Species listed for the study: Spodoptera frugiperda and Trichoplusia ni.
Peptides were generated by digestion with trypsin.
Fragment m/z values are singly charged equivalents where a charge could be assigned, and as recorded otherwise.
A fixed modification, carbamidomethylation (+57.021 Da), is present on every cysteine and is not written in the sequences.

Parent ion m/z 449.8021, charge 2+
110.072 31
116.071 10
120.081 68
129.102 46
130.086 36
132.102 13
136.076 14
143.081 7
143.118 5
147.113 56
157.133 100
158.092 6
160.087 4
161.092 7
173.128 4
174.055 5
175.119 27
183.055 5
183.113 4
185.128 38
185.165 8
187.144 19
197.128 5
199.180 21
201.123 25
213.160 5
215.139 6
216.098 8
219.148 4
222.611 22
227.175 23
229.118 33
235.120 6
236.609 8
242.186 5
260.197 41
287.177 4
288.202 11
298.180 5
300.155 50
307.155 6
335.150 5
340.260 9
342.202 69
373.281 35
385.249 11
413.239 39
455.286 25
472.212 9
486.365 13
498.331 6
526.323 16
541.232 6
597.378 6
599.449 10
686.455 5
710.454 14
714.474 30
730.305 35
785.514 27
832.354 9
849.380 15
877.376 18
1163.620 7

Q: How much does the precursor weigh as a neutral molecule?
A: First m/z − 1.00728, then × 2: 897.590 Da.

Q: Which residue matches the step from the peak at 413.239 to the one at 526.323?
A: The peaks are 113.084 apart, matching leucine or isoleucine (L/I) with residue mass 113.084.

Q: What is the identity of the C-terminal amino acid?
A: Lysine [K].

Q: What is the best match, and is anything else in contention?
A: LADIILLK
Chance of being right: 99%

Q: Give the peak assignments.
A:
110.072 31 ?
116.071 10 ?
120.081 68 ?
129.102 46 y1-H2O
130.086 36 y1-NH3
132.102 13 ?
136.076 14 ?
143.081 7 ?
143.118 5 ?
147.113 56 y1
157.133 100 a2
158.092 6 ?
160.087 4 ?
161.092 7 ?
173.128 4 ?
174.055 5 ?
175.119 27 ?
183.055 5 ?
183.113 4 ?
185.128 38 b2
185.165 8 ?
187.144 19 ?
197.128 5 ?
199.180 21 II-CO internal
201.123 25 DI-CO internal
213.160 5 ?
215.139 6 ?
216.098 8 ?
219.148 4 ?
222.611 22 ?
227.175 23 II internal
229.118 33 DI internal
235.120 6 ?
236.609 8 ?
242.186 5 y2-H2O
260.197 41 y2
287.177 4 ?
288.202 11 ?
298.180 5 ?
300.155 50 b3
307.155 6 ?
335.150 5 ?
340.260 9 IIL internal
342.202 69 DII internal
373.281 35 y3
385.249 11 ?
413.239 39 b4
455.286 25 DIIL internal
472.212 9 ?
486.365 13 y4
498.331 6 a5
526.323 16 b5
541.232 6 ?
597.378 6 ?
599.449 10 y5
686.455 5 ?
710.454 14 ?
714.474 30 y6
730.305 35 ?
785.514 27 y7
832.354 9 ?
849.380 15 ?
877.376 18 ?
1163.620 7 ?

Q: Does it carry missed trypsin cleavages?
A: No, none.

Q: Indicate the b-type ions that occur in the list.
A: b2, b3, b4 and b5.